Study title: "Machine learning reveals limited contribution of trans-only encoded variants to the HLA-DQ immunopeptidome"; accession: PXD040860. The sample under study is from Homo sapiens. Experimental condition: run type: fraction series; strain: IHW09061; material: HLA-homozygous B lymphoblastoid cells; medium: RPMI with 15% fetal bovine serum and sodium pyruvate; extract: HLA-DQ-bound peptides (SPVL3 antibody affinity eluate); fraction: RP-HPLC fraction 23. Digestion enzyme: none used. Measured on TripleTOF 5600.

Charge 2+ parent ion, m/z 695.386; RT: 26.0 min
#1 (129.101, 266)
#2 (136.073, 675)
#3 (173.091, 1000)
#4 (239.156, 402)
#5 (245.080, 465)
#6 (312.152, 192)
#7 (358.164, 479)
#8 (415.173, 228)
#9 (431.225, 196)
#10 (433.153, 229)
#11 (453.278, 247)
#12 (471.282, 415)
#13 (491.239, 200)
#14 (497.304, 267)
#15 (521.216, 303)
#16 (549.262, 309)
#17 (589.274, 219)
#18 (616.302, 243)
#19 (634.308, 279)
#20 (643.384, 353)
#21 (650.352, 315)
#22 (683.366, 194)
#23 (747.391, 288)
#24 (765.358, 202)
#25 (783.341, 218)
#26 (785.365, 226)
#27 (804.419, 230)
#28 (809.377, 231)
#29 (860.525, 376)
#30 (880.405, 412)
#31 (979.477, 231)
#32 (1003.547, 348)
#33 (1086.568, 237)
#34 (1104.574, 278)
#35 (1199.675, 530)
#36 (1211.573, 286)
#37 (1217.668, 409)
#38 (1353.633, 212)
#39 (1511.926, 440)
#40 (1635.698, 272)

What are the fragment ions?
173.091 y2; 136.073 imm Y; 1199.675 b11-H2O; 358.164 b3; 245.080 b2; 1217.668 b11; 643.384 y7; 1003.547 b9; 521.216 b4; 747.391 b6; 634.308 b5; 1104.574 b10; 616.302 b5-H2O; 1086.568 b10-H2O; 804.419 b7

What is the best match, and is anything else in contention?
EDIYLLGKATLPG
Match confidence: secure

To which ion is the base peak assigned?
m/z 173.091 is due to y2, that is, the last 2 residues (PG), charge 1+.

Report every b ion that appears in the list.
b2, b3, b4, b5, b6, b7, b9, b10 and b11.